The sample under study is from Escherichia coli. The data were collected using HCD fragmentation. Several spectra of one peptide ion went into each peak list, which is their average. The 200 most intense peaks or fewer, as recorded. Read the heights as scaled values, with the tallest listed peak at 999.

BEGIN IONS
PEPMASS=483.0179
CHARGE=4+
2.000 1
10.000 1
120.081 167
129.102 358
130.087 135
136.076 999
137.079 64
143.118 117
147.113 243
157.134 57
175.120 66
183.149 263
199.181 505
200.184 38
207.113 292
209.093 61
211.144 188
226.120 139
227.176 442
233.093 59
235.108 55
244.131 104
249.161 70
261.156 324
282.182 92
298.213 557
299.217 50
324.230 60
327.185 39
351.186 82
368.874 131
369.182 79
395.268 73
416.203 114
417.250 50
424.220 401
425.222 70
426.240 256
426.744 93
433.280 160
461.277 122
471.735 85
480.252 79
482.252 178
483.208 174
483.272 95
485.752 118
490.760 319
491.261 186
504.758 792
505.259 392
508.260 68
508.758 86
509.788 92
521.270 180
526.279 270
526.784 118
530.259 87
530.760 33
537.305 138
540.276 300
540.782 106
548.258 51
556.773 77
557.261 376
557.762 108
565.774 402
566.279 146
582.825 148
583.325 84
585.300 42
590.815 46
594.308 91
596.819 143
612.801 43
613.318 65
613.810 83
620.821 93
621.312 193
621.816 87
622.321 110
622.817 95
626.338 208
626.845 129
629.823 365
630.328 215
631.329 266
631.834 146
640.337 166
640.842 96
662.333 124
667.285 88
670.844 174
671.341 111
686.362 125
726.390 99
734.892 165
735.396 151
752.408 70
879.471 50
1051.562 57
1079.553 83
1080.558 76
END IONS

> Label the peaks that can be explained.
147.113,y1
261.156,y2
424.220,y3
537.305,y4
594.308,y10++
629.823,y11++
686.362,y12++
734.892,y13++
227.176,b2
298.213,b3
461.277,b4
1079.553,b10
129.102,y1-H2O
130.087,y1-NH3
244.131,y2-NH3
585.300,y10-H2O++
620.821,y11-H2O++
621.312,y11-NH3++
726.390,y13-NH3++
199.181,a2
433.280,a4
1051.562,a10
282.182,int PIA
136.076,Imm-Y
137.079,Imm-Y isotope
200.184,a2 isotope
299.217,b3 isotope
425.222,y3 isotope
621.816,y11-NH3++ isotope
622.321,y11-NH3++ 2nd isotope
622.817,y11-NH3++ 3rd isotope
630.328,y11++ isotope
735.396,y13++ isotope
1080.558,b10 isotope

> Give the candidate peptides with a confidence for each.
{"LIAYPIAVEALSLIYNK with a potassium ion in place of a proton (+37.956 Da) (unlocalised)": "high"}

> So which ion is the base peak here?
m/z 136.076: Imm-Y, the immonium ion of tyrosine.